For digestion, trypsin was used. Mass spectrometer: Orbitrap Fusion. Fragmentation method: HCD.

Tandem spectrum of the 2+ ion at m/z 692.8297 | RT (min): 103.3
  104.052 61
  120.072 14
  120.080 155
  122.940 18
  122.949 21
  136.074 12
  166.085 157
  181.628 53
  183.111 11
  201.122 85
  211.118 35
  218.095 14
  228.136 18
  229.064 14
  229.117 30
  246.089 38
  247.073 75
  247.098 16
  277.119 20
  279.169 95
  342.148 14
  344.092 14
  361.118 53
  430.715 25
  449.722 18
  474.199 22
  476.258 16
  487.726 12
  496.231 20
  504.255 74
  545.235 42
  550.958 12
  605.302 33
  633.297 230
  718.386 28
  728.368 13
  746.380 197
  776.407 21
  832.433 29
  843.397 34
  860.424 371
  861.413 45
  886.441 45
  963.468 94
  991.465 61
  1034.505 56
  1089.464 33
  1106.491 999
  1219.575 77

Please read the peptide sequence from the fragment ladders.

A neutral mass of 1383.645 Da follows from the precursor at m/z 692.8297 with charge 2+.

b fragments, read from the N-terminus, starting with one proton (1.007):
b? 504.255: +503.248 = a gap (residues unknown)
b? 633.297: +129.042 = E
b? 746.380: +113.083 = L/I
b? 860.424: +114.044 = N
b? 991.465: +131.041 = M
b? 1106.491: +115.026 = D
b? 1219.575: +113.084 = L/I
The gap from the last b ion to the whole peptide (MH+, less water) is 147.07, which corresponds to F

Together the steps give <gap 503.248>ELNMDLF, with each open stretch written as its mass. Each L may be isoleucine.

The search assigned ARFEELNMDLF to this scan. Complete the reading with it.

503.248 Da is ARFE, whose residues add up to 503.249.
Peptide mass: 1383.649 Da (calculated).

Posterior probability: 0.99
Peaks accounted for:
- 166.09: y1
- 279.17: y2
- 504.26: b4
- 633.30: b5
- 746.38: b6
- 860.42: b7
- 430.72: b7^2
- 991.47: b8
- 496.23: b8^2
- 1106.49: b9
- 1219.58: b10
- 211.12: b2-NH3
- 728.37: b6-H2O
- 843.40: b7-NH3
- 487.73: b8-NH3^2
- 1089.46: b9-NH3
- 545.24: b9-NH3^2
- 476.26: a4
- 605.30: a5
- 718.39: a6
- 832.43: a7
- 963.47: a8
- 201.12: int(DL-CO)
- 218.10: int(NM-CO)
- 228.14: int(LN)
- 229.12: int(DL)
- 246.09: int(NM)
- 247.07: int(MD)
- 277.12: int(FE)
- 361.12: int(NMD)
- 474.20: int(LNMD)
- 104.05: M immonium
- 120.08: F immonium